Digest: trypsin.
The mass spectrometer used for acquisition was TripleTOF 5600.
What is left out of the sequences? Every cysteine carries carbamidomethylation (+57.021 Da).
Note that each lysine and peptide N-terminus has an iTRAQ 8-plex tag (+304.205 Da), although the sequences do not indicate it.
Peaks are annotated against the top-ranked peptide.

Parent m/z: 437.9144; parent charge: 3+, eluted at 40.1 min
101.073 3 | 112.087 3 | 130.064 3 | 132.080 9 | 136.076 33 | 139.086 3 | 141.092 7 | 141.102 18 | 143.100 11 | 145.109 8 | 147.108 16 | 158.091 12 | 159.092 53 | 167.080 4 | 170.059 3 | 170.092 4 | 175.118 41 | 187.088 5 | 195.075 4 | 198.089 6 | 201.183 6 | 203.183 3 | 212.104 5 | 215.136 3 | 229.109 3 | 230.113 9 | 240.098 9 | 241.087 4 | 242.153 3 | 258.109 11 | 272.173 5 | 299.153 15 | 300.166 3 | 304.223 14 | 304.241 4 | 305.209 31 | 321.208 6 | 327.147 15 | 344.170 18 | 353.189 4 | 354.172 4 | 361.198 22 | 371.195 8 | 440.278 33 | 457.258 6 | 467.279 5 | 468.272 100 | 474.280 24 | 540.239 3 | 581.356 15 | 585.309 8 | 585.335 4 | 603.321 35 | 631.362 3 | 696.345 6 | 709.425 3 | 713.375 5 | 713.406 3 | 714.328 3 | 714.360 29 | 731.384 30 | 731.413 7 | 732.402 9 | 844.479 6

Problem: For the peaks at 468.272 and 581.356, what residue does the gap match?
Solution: Here the gap is 113.084, a match for leucine or isoleucine (L/I) with its residue mass of 113.084.

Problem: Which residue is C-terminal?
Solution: Arginine (R).

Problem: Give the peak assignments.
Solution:
175.12,y1
361.20,y2
474.28,y3
603.32,y4
731.38,y5
844.48,y6
468.27,b1
581.36,b2
709.43,b3
158.09,y1-NH3
344.17,y2-NH3
457.26,y3-NH3
585.31,y4-H2O
713.38,y5-H2O
714.36,y5-NH3
440.28,a1
230.11,int(QE-CO)
240.10,int(QE-H2O)
258.11,int(QE)
112.09,imm(R-NH3)
136.08,imm(Y)
159.09,imm(W)
305.21,whole tag

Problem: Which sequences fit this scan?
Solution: YIQELWR (very high)

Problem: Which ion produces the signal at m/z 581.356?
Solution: The signal at m/z 581.356 is annotated b2: the first 2 residues (YI), charge 1+.

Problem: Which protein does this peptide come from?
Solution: Large ribosomal subunit protein eL15 (Rpl15, Q9CZM2), residues 6 to 12.

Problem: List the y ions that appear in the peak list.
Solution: y1, y2, y3, y4, y5 and y6.

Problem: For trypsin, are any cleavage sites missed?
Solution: Zero.